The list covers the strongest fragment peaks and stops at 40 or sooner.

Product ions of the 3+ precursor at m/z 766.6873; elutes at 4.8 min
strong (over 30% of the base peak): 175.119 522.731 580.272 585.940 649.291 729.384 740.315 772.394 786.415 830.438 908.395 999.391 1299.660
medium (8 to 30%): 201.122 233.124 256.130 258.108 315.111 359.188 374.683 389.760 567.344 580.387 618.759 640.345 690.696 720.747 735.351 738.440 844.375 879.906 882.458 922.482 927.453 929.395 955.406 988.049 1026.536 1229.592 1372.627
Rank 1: [+304.2071]-C[+57.0215]N[+0.9840]C[+57.0215]VC[+57.0215]PGTVDTPSLQER
Conf.: fairly high, 85%
Theoretical neutral mass: 2297.0411 Da
Precursor mass error: -0.4 ppm
Backbone bonds with an ion: 6 of 16
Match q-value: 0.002
Protein's organism: Homo sapiens
Residues the ladder does not order: C1-N2, V4-C5, P6-D10, P12-E16
Fragment annotation:
m/z 175.12: y1
m/z 201.12: int(TV)
m/z 256.13: int(PGT)
m/z 258.11: int(QE)
m/z 315.11: int(C[+57.0215]PG)
m/z 580.27: b2
m/z 729.38: y6
m/z 740.32: b3
m/z 830.44: y7
m/z 908.40: y16-H2O²⁺
m/z 927.45: y8-H2O
m/z 999.39: b5
m/z 1026.54: y9-H2O
m/z 1299.66: y12

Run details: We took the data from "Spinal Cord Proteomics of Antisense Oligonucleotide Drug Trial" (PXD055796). Source organism: Homo sapiens. Experimental condition: run type: fraction series; material: spinal cord tissue; extract: high-pH reversed-phase peptide fraction; fraction: 43. The protease used was trypsin. Acquisition details: instrument Orbitrap Astral, fragmentation HCD.